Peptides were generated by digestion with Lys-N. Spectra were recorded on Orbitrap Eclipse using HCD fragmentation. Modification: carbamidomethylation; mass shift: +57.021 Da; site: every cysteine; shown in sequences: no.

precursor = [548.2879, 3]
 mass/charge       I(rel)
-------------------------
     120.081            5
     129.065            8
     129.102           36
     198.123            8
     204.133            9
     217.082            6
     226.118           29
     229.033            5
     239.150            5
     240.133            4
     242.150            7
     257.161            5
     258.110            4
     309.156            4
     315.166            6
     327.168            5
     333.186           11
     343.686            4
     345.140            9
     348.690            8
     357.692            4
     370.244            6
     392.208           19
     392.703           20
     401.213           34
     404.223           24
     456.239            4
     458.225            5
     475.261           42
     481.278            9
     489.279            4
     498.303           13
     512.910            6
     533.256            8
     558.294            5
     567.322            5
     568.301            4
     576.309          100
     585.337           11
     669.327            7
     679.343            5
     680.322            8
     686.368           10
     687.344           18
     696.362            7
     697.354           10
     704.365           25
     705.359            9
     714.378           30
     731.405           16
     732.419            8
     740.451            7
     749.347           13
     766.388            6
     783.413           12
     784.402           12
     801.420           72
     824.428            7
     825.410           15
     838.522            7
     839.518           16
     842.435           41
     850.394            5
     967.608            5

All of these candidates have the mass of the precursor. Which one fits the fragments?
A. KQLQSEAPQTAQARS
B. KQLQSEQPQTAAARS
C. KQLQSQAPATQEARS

B (KQLQSEQPQTAAARS). The b and y ion matches total 7 for A, 14 for B and 5 for C.

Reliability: almost certain
Fragment annotation:
y3 333.186
y4 404.223
y5 475.261
y6 576.309
y7 704.365
y8 801.420
y8++ 401.213
b2 257.161
b3 370.244
b4 498.303
b5 585.337
b6 714.378
b6++ 357.692
b7 842.435
y6-H2O 558.294
y7-NH3 687.344
y7-H2O++ 343.686
y8-H2O 783.413
y8-NH3 784.402
y8-H2O++ 392.208
y8-NH3++ 392.703
y9-H2O++ 456.239
b2-H2O 239.150
b2-NH3 240.133
b2-H2O++ 120.081
b4-NH3 481.278
b5-H2O 567.322
b5-NH3 568.301
b6-H2O 696.362
b6-NH3 697.354
b6-H2O++ 348.690
b7-H2O 824.428
b7-NH3 825.410
internal QP-CO 198.123
internal SE 217.082
internal QP 226.118
internal QL 242.150
internal EQ 258.110
internal PQT-H2O 309.156
internal TAAA 315.166
internal PQT 327.168
internal QSE 345.140
internal LQSE 458.225